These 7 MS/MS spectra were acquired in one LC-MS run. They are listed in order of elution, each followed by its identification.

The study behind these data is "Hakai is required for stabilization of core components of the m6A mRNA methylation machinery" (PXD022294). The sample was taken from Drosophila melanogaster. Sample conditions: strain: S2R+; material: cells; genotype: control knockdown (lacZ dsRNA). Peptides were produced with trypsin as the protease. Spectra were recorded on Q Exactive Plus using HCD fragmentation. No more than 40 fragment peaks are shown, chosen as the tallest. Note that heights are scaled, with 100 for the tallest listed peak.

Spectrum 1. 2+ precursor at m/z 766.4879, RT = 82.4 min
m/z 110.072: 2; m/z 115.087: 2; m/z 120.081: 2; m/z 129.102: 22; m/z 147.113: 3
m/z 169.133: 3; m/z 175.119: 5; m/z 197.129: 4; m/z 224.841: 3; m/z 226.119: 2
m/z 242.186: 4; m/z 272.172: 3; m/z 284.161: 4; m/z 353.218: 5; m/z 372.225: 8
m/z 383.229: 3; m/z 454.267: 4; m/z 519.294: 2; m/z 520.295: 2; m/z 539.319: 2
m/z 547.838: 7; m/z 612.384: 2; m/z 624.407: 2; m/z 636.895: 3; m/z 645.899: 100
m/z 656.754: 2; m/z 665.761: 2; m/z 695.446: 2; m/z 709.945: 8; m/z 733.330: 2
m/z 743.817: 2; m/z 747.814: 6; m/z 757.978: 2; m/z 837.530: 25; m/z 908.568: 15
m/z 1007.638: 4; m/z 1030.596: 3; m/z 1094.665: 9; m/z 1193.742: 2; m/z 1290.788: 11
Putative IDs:
1. IKPVSVAPKPLVQR | confident
Formula: C71H126N20O17
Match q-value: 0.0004
Protein: Karst, isoform E (kst, A8JNJ6)
Marked peaks:
169.133  internal-PV-CO
175.119  y1
197.129  internal-PV
242.186  b2
284.161  internal-PVS
383.229  internal-PVSV
454.267  internal-PVSVA
539.319  y10-NH3²⁺
547.838  y10²⁺
612.384  y5
624.407  b6
636.895  y12-H2O²⁺
645.899  y12²⁺
695.446  b7
709.945  y13²⁺
757.978  p-NH3²⁺
837.530  y7
908.568  y8
1007.638  y9
1094.665  y10
1193.742  y11
1290.788  y12

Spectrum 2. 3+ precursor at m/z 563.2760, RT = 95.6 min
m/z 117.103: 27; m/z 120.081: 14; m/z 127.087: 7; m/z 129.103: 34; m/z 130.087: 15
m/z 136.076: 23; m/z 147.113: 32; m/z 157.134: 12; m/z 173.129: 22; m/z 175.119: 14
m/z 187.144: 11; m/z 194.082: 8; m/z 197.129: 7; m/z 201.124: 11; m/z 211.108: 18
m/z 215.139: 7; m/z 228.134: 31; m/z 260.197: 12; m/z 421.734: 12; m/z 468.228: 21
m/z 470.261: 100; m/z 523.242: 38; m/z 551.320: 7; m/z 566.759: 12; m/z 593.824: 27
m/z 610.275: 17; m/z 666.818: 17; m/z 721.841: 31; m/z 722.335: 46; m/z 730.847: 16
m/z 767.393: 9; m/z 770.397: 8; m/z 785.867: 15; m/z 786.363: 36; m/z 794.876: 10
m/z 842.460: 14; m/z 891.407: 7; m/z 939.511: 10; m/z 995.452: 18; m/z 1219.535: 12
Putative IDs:
1. VQQLSHC(nem)SEYQLK | confident
Formula: C73H114N20O24S
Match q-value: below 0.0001
Protein: SD03094p (mop, Q960G3)
Marked peaks:
129.103  y1-H2O
130.087  y1-NH3
136.076  Y immonium
147.113  y1
173.129  internal-LS-CO
201.124  internal-LS
211.108  b2-NH3
228.134  b2
260.197  y2
551.320  y4
566.759  y8²⁺
610.275  y9²⁺
666.818  y10²⁺
721.841  y11-H2O²⁺
722.335  y11-NH3²⁺
730.847  y11²⁺
767.393  y6
785.867  y12-H2O²⁺
786.363  y12-NH3²⁺
794.876  y12²⁺
995.452  y7
1219.535  y9

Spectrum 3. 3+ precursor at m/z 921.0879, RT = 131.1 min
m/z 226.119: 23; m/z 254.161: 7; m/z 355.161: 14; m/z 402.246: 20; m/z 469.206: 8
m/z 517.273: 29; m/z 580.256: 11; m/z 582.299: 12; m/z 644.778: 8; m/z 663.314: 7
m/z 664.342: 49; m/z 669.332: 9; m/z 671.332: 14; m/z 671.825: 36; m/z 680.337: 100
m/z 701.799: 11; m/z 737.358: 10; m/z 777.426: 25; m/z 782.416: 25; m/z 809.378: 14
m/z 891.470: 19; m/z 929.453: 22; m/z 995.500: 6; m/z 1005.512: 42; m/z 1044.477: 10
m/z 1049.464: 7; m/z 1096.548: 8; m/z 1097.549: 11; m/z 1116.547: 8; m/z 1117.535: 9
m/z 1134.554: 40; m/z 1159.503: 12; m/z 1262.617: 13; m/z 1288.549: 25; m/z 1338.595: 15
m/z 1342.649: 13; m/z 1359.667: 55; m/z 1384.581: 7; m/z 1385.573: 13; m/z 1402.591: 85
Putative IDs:
1. RPAEQSIM(ox)DDENPQENNLFDNIR | confident
Formula: C113H177N35O44S
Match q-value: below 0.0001
Protein: Precocious dissociation of sisters 5, isoform A (pds5, A1Z8S6)
Marked peaks:
226.119  internal-PQ
254.161  b2
355.161  internal-PQE
402.246  y3
469.206  internal-ENPQ
517.273  y4
580.256  b10²⁺
582.299  b5
644.778  b11²⁺
664.342  y5
669.332  b6
671.332  y11-H2O²⁺
671.825  y11-NH3²⁺
680.337  y11²⁺
701.799  b12²⁺
737.358  y12²⁺
777.426  y6
782.416  b7
891.470  y7
929.453  b8
1005.512  y8
1044.477  b9
1049.464  b18²⁺
1116.547  y9-H2O
1117.535  y9-NH3
1134.554  y9
1159.503  b10
1262.617  y10
1288.549  b11
1338.595  b12-CH4SO
1342.649  y11-NH3
1359.667  y11
1384.581  b12-H2O
1385.573  b12-NH3
1402.591  b12

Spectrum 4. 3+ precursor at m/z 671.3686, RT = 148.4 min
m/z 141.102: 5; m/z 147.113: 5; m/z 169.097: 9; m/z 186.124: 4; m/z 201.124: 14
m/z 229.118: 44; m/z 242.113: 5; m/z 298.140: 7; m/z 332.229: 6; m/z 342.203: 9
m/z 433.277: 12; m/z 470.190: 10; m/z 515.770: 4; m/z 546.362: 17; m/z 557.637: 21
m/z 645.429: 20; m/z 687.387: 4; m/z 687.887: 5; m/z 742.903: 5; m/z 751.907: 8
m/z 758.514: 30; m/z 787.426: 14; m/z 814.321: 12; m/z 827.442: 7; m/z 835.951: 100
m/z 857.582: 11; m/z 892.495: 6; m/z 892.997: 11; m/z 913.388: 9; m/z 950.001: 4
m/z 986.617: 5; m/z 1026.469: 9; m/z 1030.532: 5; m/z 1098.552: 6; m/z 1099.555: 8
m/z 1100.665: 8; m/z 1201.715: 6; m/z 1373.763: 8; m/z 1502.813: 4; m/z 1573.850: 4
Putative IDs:
1. IDLPAEGDTNEVIVITGKK | confident
Formula: C88H150N22O31
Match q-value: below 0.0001
Protein: Drosophila dodeca-satellite protein 1 (Dp1, Q9U982)
Marked peaks:
141.102  internal-PA-CO
147.113  y1
169.097  internal-PA
186.124  internal-GK
201.124  a2
229.118  b2
298.140  internal-PAE
332.229  y3
342.203  b3
433.277  y4
470.190  internal-PAEGD
546.362  y5
557.637  y16³⁺
645.429  y6
687.387  y13²⁺
687.887  y13²⁺ isotope
742.903  y14-H2O²⁺
751.907  y14²⁺
758.514  y7
787.426  y15²⁺
827.442  y16-NH3²⁺
835.951  y16²⁺
857.582  y8
892.495  y17²⁺
892.997  y17²⁺ isotope
950.001  y18²⁺
986.617  y9
1026.469  b10
1100.665  y10
1201.715  y11
1373.763  y13
1502.813  y14
1573.850  y15

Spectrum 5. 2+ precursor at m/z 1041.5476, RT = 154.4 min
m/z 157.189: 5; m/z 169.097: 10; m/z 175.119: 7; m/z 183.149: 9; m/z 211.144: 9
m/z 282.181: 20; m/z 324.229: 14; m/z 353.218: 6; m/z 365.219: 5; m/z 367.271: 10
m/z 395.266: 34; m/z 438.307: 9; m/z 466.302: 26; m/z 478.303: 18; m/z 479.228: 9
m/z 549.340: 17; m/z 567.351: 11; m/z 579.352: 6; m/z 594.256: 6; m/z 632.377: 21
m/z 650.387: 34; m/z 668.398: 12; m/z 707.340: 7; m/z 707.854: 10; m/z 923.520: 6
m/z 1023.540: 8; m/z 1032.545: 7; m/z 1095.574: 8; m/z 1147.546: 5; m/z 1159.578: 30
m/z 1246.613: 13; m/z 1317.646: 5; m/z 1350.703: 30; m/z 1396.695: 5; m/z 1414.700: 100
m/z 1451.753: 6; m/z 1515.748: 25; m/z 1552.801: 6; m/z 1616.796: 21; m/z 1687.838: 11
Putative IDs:
1. APILATTPASPAGNILDM(ox)QGK | confident
Formula: C90H152N24O30S
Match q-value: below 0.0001
Protein: Golgi-specific brefeldin A-resistance guanine nucleotide exchange factor 1 (garz, A1Z8W8)
Marked peaks:
169.097  b2
183.149  internal-PI-CO
211.144  internal-PI
282.181  b3
324.229  internal-PIL
367.271  a4
395.266  b4
438.307  a5
466.302  b5
479.228  y4
549.340  b6-H2O
567.351  b6
594.256  y5
650.387  b7-H2O
668.398  b7
707.340  y6
707.854  y14²⁺
923.520  b10
1032.545  p-H2O²⁺
1095.574  y11-CH4SO
1159.578  y11
1246.613  y12
1317.646  y13
1350.703  y14-CH4SO
1396.695  y14-H2O
1414.700  y14
1451.753  y15-CH4SO
1515.748  y15
1552.801  y16-CH4SO
1616.796  y16
1687.838  y17

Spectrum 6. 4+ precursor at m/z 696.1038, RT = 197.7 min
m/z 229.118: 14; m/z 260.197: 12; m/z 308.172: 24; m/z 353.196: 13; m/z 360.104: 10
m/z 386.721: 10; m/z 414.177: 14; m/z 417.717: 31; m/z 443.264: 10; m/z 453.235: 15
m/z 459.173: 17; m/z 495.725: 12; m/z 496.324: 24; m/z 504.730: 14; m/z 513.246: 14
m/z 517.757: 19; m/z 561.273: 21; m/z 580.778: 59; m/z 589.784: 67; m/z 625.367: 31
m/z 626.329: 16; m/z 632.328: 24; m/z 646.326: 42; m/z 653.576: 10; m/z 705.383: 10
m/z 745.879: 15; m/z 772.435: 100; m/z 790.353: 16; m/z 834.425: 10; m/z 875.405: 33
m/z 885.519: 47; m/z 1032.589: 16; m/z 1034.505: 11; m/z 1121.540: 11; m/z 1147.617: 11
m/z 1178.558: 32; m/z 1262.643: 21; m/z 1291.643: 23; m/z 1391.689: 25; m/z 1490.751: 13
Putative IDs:
1. AVHLFHEAESGIVEDDFLFEHVLK | confident
Formula: C129H189N31O38
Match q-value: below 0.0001
Protein: Nuclear pore complex protein Nup160 homolog (Nup160, Q9VKJ3)
Marked peaks:
229.118  internal-VE
260.197  y2
308.172  b3
353.196  b6²⁺
360.104  internal-EDD
386.721  y6²⁺
414.177  internal-FHE
417.717  b7²⁺
443.264  y7²⁺
453.235  b8²⁺
459.173  internal-VEDD
496.324  y4
513.246  internal-FEHV
517.757  b9²⁺
561.273  b10²⁺
580.778  b11-H2O²⁺
589.784  b11²⁺
625.367  y5
646.326  b12²⁺
653.576  y22⁴⁺
705.383  b6
745.879  y12²⁺
772.435  y6
834.425  b7
875.405  b16²⁺
885.519  y7
1032.589  y8
1034.505  b9
1121.540  b10
1147.617  y9
1178.558  b11
1262.643  y10
1291.643  b12
1391.689  y11
1490.751  y12

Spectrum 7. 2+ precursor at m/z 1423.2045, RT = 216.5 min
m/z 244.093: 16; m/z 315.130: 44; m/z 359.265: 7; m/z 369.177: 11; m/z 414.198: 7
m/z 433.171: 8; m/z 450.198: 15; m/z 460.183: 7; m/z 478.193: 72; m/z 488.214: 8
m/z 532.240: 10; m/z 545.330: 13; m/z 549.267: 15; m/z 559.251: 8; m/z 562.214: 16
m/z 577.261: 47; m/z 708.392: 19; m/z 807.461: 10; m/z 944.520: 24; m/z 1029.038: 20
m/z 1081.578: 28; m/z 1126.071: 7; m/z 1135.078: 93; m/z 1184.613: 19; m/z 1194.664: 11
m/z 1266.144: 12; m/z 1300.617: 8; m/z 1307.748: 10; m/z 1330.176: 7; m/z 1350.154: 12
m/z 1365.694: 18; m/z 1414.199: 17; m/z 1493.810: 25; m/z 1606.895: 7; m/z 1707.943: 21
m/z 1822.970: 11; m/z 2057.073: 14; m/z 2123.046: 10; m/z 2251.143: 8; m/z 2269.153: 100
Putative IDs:
1. DAGAYVPDSFDTLGELIHHVYGELVK | confident
Formula: C130H193N31O41
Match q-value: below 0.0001
Protein: ATP-citrate synthase (Acly, Q7KN85)
Marked peaks:
244.093  b3
315.130  b4
359.265  y3
450.198  a5
460.183  b5-H2O
478.193  b5
545.330  y5
549.267  a6
559.251  b6-H2O
562.214  internal-PDSFD
577.261  b6
708.392  y6
807.461  y7
944.520  y8
1029.038  y18²⁺
1081.578  y9
1126.071  y20-H2O²⁺
1135.078  y20²⁺
1184.613  y21²⁺
1194.664  y10
1266.144  y22²⁺
1300.617  b24²⁺
1307.748  y11
1330.176  y24²⁺
1350.154  b25²⁺
1365.694  y25²⁺
1414.199  p-H2O²⁺
1493.810  y13
1606.895  y14
1707.943  y15
1822.970  y16
2057.073  y18
2251.143  y20-H2O
2269.153  y20